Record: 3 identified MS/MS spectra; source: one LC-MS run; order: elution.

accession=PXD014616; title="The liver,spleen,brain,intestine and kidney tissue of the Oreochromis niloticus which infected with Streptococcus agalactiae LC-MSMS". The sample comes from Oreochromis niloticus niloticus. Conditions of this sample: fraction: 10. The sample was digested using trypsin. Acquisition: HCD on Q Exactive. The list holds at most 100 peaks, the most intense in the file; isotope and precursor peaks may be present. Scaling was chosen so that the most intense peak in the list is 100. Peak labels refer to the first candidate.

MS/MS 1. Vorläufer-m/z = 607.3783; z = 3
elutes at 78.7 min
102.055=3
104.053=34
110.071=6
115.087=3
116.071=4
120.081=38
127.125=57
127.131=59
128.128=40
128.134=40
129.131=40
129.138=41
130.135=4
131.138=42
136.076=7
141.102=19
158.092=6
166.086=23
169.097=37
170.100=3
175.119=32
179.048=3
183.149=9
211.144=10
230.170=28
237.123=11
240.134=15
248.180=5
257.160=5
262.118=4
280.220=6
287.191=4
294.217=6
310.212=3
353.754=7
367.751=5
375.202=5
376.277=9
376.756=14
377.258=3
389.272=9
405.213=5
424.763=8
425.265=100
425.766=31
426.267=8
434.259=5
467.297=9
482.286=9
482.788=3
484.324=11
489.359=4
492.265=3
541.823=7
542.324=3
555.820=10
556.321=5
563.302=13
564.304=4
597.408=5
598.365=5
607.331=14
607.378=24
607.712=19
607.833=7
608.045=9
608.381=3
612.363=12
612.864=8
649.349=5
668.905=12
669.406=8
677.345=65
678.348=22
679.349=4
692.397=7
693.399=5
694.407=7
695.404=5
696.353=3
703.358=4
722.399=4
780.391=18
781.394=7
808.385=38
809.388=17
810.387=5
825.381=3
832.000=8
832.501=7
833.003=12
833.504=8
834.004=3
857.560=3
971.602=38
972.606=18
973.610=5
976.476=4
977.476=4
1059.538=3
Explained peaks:
ion	m/z
imm(F)	120.08
reporter	127.13
reporter	127.13
reporter	128.13
reporter	128.13
reporter	129.13
reporter	129.14
reporter	130.14
reporter	131.14
y1-NH3	158.09
y1	175.12
cleaved tag	230.17
y2-NH3	257.16
b1 2+	294.22
int(PLV)	310.21
b2 2+	367.75
int(NFL)	375.20
b3 2+	425.27
b3 2+ 13C	425.77
b3 2+ 13C2	426.27
y4-NH3	467.30
b4 2+	482.29
b4 2+ 13C	482.79
y4	484.32
b5 2+	555.82
b5 2+ 13C	556.32
y5	597.41
prec 3+	607.38
prec 3+ 13C	607.71
prec 3+ 13C2	608.05
prec 3+ 13C3	608.38
b6 2+	612.36
b6 2+ 13C	612.86
b7 2+	668.91
b7 2+ 13C	669.41
y7	857.56
y8	971.60
y8 13C	972.61
y8 13C2	973.61
Candidate: [+229.1629]-K[+229.1629]FN[+0.9840]NFLLPLVR 99%
PTMs: a TMT 6/10/11-plex tag on the N-terminus, a TMT 6/10/11-plex tag on K1 and deamidation on N3
Formula: C82[13C]8H144N18[15N]2O19
Calculated mass: 1819.1126 Da
Bond coverage: 8 of 10
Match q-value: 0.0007
Order taken from the database: P8-V10

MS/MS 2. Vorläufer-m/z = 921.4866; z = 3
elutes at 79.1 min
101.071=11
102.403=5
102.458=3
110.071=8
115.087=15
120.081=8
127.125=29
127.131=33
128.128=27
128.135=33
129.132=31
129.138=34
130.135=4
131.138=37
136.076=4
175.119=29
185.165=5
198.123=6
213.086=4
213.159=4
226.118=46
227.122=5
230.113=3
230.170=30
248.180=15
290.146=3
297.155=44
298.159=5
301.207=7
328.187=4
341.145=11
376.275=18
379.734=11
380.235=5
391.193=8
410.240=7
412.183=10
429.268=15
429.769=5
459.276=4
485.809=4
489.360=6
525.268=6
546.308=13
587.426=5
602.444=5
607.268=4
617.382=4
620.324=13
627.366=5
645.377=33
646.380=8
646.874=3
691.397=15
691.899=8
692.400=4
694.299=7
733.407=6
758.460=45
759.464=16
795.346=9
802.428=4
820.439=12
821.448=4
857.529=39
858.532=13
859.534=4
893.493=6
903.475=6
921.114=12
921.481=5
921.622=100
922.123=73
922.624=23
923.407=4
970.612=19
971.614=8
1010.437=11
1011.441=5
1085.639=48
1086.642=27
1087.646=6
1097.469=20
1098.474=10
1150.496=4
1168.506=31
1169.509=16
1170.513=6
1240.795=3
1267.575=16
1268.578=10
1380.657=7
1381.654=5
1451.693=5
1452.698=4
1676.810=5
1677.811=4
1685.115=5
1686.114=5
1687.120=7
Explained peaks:
ion	m/z
imm(Q)	101.07
reporter	127.13
reporter	127.13
reporter	128.13
reporter	128.14
reporter	129.13
reporter	129.14
reporter	130.14
reporter	131.14
y1	175.12
int(VL-CO)	185.17
int(PQ-CO)	198.12
int(DP)	213.09
int(VL)	213.16
int(PQ)	226.12
int(PQ) 13C	227.12
int(QT)	230.11
cleaved tag	230.17
y2	290.15
int(PQA)	297.16
int(PQA) 13C	298.16
b1	301.21
int(VID)	328.19
int(DPQ)	341.15
y3	391.19
int(PQAL)	410.24
int(DPQA)	412.18
b3	459.28
b4	546.31
y5	607.27
a5	617.38
b5-H2O	627.37
b5	645.38
b5 13C	646.38
y6	694.30
b6	758.46
b6 13C	759.46
y7	795.35
b7	857.53
b7 13C	858.53
b7 13C2	859.53
y8	923.41
b8	970.61
b8 13C	971.61
y9	1010.44
y9 13C	1011.44
b9	1085.64
b9 13C	1086.64
b9 13C2	1087.65
y10	1097.47
y10 13C	1098.47
y11-H2O	1150.50
y11	1168.51
y11 13C	1169.51
y11 13C2	1170.51
y12	1267.58
y12 13C	1268.58
y13	1380.66
y13 13C	1381.65
y14	1451.69
y14 13C	1452.70
y16	1676.81
y16 13C	1677.81
Candidate: [+229.1629]-ASASVLVIDPQALVASSQTSSETDR at M+1 99%
PTMs: a TMT 6/10/11-plex tag on the N-terminus
Formula: C113[13C]4H198N31[15N]O44
Calculated mass: 2760.4344 Da
Bond coverage: 21 of 24
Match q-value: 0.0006
Order taken from the database: S2-A3, P10-Q11, S21-E22

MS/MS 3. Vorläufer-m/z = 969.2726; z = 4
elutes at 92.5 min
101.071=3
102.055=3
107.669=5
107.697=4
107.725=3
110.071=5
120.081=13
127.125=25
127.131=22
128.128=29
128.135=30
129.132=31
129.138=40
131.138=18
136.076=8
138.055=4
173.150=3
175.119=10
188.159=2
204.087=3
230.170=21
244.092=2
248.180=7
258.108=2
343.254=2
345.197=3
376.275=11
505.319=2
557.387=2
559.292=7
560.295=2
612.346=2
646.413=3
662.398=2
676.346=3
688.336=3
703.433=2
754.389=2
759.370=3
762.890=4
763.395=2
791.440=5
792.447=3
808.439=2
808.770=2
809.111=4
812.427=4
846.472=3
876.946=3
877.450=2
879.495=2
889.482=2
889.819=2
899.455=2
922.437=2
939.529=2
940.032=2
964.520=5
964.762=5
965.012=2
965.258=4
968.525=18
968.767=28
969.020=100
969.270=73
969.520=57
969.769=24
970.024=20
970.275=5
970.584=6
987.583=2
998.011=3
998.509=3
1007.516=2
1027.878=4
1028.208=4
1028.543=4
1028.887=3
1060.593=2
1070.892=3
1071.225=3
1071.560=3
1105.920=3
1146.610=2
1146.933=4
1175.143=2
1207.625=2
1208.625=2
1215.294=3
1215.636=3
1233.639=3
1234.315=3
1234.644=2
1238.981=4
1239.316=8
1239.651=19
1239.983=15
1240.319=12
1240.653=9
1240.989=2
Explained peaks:
ion	m/z
imm(E)	102.06
imm(F)	120.08
reporter	127.13
reporter	127.13
reporter	128.13
reporter	128.14
reporter	129.13
reporter	129.14
reporter	131.14
imm(Y)	136.08
y1	175.12
cleaved tag	230.17
b1	345.20
b3	559.29
b3 13C	560.30
y5	662.40
b4	688.34
b5	759.37
b9 2+	762.89
b9 2+ 13C	763.40
y6	791.44
y6 13C	792.45
b15 3+	808.44
b15 3+ 13C	808.77
b15 3+ 13C2	809.11
b10 2+	812.43
b11 2+	876.95
b11 2+ 13C	877.45
b6	922.44
y14 2+	939.53
y14 2+ 13C	940.03
prec-NH3 4+	964.52
prec-NH3 4+ 13C	964.76
prec-NH3 4+ 13C2	965.01
prec-NH3 4+ 13C3	965.26
prec 4+	968.77
prec 4+ 13C	969.02
prec 4+ 13C2	969.27
prec 4+ 13C3	969.52
b13 2+	998.01
b13 2+ 13C	998.51
y8	1007.52
b21 3+	1027.88
b21 3+ 13C	1028.21
b21 3+ 13C2	1028.54
y16 2+	1060.59
b22 3+	1070.89
b22 3+ 13C	1071.23
b22 3+ 13C2	1071.56
b24 3+	1146.61
y10	1207.63
y10 13C	1208.63
Candidate: [+229.1629]-DVDEAYMNK[+229.1629]VELEAK[+229.1629]LESLTDEINFLR at M+2 99%
PTMs: a TMT 6/10/11-plex tag on the N-terminus, a TMT 6/10/11-plex tag on K9 and a TMT 6/10/11-plex tag on K15
Formula: C163[13C]12H282N37[15N]3O55S
Calculated mass: 3871.0534 Da
Bond coverage: 16 of 26
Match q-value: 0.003
Order taken from the database: V2-D3, M7-K9, L12-E13, A14-K15, L16-E17, S18-L19, T20-D21, I23-N24, F25-L26